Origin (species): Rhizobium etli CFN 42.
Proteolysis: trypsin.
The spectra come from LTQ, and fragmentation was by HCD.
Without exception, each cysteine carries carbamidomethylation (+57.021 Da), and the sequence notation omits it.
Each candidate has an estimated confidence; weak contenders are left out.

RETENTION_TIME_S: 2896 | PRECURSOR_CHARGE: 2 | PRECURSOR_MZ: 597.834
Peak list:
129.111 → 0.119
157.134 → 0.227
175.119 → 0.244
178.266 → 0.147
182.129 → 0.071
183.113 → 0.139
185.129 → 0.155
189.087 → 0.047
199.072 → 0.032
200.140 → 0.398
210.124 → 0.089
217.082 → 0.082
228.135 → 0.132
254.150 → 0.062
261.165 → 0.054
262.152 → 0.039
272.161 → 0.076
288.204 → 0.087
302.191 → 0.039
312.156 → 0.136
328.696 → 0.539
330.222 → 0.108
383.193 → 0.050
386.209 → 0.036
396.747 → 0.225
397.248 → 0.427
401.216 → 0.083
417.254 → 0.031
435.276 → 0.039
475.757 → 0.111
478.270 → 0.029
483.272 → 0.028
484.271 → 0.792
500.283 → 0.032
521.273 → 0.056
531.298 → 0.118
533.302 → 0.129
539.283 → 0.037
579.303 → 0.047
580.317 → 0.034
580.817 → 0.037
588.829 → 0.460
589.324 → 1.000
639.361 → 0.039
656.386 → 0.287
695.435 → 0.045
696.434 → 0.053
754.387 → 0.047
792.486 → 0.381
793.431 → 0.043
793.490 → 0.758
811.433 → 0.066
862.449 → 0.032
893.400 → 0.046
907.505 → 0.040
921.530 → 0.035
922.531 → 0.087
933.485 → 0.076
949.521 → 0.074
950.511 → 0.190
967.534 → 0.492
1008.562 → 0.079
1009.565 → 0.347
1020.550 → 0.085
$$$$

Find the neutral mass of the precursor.
1193.653 Da, where the mass equals 2 times (m/z − 1.00728).

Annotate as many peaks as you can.
175.119 (y1 +R); 401.216 (y3 +PE); 656.386 (y5 +VR); 328.696 (y5 2+); 386.209 (y6 2+ +D); 967.534 (y8 +PV); 484.271 (y8 2+); 228.135 (b2 +QV); 539.283 (b5 +PVD); 1020.550 (b9); 639.361 (y5-NH3); 754.387 (y6-NH3); 949.521 (y8-H2O); 950.511 (y8-NH3); 475.757 (y8-NH3 2+); 210.124 (b2-H2O); 521.273 (b5-H2O); 200.140 (a2); 588.829 (p-H2O 2+); 589.324 (p-NH3 2+); 312.156 (int. PVD)

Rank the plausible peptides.
#1 QVPVDVRPER (fairly confident)

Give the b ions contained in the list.
b2, b5 and b9.

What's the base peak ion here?
m/z 589.324 is identified as p-NH3 2+, representing the whole peptide after loss of ammonia.